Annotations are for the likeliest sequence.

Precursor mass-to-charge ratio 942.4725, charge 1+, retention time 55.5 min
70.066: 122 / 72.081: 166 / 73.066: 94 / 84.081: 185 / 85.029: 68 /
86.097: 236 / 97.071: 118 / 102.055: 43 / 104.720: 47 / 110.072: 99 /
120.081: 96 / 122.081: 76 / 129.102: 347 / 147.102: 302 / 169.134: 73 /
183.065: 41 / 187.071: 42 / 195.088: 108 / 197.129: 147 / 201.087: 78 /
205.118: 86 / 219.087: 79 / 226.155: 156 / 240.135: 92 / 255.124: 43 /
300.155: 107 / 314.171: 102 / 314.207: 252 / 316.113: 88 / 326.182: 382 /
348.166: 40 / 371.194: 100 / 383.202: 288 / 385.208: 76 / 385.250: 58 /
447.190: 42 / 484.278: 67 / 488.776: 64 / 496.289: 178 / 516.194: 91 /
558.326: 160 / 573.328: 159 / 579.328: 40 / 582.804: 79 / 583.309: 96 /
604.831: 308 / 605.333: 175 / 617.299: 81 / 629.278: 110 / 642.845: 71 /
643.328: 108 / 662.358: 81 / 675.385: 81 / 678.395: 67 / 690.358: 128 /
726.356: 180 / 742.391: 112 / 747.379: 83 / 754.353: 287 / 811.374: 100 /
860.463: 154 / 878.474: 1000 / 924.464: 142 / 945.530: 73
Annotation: y3 +HGL at 326.182 | y4 +G at 383.202 | y5 +L at 496.289 | y6 +M[Oxidation] at 643.328 | y7 +V at 742.391 | b2 +AE at 201.087 | b3 +V at 300.155 | b4 +M[Oxidation] at 447.190 | b6 +LG at 617.299 | b7 +H at 754.353 | b8 +G at 811.374 | y6-CH4SO at 579.328 | y7-CH4SO at 678.395 | b7-CH4SO at 690.358 | b8-CH4SO at 747.379 | a7 at 726.356 | prec-CH4SO at 878.474 | prec-H2O at 924.464 | imm. V at 72.081 | imm. L/I at 86.097 | imm. E at 102.055 | imm. H at 110.072
Suggested sequence: AEVM[Oxidation]LGHGL
Conf.: 0.99
Could also be: none found
Modified residues: oxidation on M4
Molecular formula: C40H67N11O13S
Precursor error: +1.2 ppm
Intensity explained: 45%
Backbone bonds with an ion: 7 of 8
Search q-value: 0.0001

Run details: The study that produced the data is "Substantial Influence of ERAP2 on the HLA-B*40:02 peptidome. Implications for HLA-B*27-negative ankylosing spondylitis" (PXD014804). The specimen is from Homo sapiens. Recorded for this sample: strain: HMy2.C1R transfected with HLA-B*40:02; material: B lymphoblastoid cells; extract: HLA class I-bound peptides (W6/32 immunoaffinity, acid elution). No protease step here; the peptides were measured undigested. Fragment spectra were generated by HCD and measured on Q Exactive.